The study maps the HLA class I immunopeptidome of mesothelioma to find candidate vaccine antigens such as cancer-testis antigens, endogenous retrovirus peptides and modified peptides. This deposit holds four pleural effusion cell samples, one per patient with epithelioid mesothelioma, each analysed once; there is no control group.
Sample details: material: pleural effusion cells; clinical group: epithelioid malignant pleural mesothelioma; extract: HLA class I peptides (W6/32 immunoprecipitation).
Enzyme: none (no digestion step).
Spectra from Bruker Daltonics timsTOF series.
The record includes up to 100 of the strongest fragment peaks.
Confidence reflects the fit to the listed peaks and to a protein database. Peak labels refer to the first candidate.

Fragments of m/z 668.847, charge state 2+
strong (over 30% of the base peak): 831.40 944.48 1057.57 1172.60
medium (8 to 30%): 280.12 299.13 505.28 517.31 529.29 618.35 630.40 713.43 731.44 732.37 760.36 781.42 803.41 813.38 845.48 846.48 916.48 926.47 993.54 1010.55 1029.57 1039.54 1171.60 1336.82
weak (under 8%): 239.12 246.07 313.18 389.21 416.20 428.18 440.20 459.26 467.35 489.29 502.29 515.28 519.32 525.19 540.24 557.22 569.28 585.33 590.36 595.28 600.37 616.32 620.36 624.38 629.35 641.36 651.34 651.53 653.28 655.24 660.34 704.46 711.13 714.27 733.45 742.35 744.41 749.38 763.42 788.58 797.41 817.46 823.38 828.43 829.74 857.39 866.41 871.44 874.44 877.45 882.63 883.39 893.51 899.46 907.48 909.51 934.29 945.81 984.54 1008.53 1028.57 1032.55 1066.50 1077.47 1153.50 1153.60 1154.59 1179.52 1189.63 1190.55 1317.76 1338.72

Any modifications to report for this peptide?
None.

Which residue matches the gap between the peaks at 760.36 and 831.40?
The separation is 71.04, consistent with alanine (A) at residue mass 71.04.

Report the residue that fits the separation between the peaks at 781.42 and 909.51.
The difference is 128.09, which corresponds to lysine (K), residue mass 128.09.

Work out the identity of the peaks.
280.12 y2 +NF; 781.42 y7; 909.51 y8 +K; 1010.55 y9 +T; 428.18 b3 +YYT; 760.36 b6 +KGF; 831.40 b7 +A; 416.20 b7^2; 944.48 b8 +L; 1057.57 b9 +L; 529.29 b9^2; 1171.60 b10 +N; 993.54 y9-NH3; 595.28 b5-H2O; 742.35 b6-H2O; 813.38 b7-H2O; 926.47 b8-H2O; 1039.54 b9-H2O; 1153.60 b10-H2O; 1154.59 b10-NH3; 299.13 a2; 732.37 a6; 803.41 a7; 916.48 a8; 1029.57 a9; 660.34 p-NH3^2; 389.21 int(GFAL)

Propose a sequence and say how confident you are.
- YYTKGFALLNF (prob. 0.99)

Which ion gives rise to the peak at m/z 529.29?
mz=529.29; ion=b9^2; description=the first 9 residues (YYTKGFALL), charge 2+

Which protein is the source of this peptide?
Procollagen-lysine,2-oxoglutarate 5-dioxygenase 2 (PLOD2, O00469), residues 641 to 651.

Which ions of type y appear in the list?
y2, y7, y8 and y9.

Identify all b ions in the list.
b3, b6, b7, b8, b9 and b10.